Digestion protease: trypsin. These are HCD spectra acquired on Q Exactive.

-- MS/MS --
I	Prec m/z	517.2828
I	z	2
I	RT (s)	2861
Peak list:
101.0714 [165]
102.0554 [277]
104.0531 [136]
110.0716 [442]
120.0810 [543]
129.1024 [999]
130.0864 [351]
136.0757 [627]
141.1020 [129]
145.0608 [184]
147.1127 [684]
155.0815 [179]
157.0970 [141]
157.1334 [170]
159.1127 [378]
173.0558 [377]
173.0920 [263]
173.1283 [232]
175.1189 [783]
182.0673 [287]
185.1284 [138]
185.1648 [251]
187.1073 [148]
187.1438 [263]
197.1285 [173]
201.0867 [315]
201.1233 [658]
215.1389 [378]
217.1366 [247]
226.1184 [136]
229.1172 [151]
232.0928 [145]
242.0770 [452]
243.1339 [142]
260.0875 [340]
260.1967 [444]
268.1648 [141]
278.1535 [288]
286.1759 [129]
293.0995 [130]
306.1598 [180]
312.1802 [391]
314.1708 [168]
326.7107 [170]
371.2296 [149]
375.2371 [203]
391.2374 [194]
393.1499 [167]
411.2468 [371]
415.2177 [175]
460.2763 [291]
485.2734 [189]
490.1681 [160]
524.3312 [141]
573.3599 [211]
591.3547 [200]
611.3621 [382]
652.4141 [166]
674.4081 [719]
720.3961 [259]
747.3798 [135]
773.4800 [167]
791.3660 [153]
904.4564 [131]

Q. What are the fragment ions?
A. 102.0554 [a1] | 104.0531 [immonium M] | 129.1024 [y1-H2O] | 130.0864 [y1-NH3] | 147.1127 [y1] | 173.0920 [a2] | 201.0867 [b2] | 278.1535 [y2] | 286.1759 [a3] | 314.1708 [b3] | 391.2374 [y3] | 591.3547 [y5] | 720.3961 [y6]

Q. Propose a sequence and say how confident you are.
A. EAIETVIMK (95%)
Likely also present: DGSVTLAELK/2 at m/z 516.78, with 173.0558 [b2] | 260.0875 [b3] | 260.1967 [y2] | 460.2763 [y4] | 573.3599 [y5] | 674.4081 [y6] | 773.4800 [y7]